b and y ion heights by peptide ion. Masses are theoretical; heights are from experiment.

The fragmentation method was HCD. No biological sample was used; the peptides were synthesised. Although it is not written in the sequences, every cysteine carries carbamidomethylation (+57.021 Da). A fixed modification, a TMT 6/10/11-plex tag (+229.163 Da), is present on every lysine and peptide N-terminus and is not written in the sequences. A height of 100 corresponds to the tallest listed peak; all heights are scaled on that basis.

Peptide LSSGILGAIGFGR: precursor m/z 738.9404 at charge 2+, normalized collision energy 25
175.119 19 y1
232.140 6 y2
343.254 100 b1
430.286 34 b2
436.230 18 y4
517.318 17 b3
549.314 9 y5
574.340 9 b4
620.352 7 y6
677.373 35 y7
687.424 36 b5
790.457 28 y8
800.508 31 b6
903.541 7 y9
928.567 27 b8
1041.651 29 b9
1047.595 22 y11
1134.627 78 y12
1302.762 11 b12

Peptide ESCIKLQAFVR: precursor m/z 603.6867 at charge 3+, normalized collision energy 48
175.119 100 y1
274.187 10 y2
359.213 35 b1
421.256 8 y3
446.245 19 b2
492.293 12 y4
538.812 57 b5++
595.354 18 b6++
606.275 42 b3
620.352 9 y5
659.384 28 b7++
682.408 2 y9++
694.902 3 b8++
719.360 15 b4
725.924 2 y10++
733.436 10 y6
768.436 1 b9++

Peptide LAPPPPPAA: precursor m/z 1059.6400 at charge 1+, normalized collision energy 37
161.092 1 y2
258.145 27 y3
343.254 31 b1
355.198 100 y4
414.291 48 b2
452.250 81 y5
511.344 29 b3
549.303 50 y6
608.397 2 b4
646.356 15 y7

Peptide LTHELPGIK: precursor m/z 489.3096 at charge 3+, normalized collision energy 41
291.184 65 b3++
322.221 14 y4++
343.254 36 b1
355.705 41 b4++
376.276 69 y1
412.247 4 b5++
444.302 100 b2
489.360 30 y2
546.381 83 y3
581.361 63 b3
643.434 79 y4
710.403 32 b4
756.518 3 y5
823.488 2 b5

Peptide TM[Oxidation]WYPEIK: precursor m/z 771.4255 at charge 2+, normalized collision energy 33
331.218 25 b1
376.276 36 y1
478.253 13 b2
489.360 27 y2
618.402 4 y3
664.333 14 b3
715.455 100 y4
827.396 20 b4
878.518 22 y5
1053.491 5 b6
1064.598 8 y6
1166.575 3 b7
1211.633 2 y7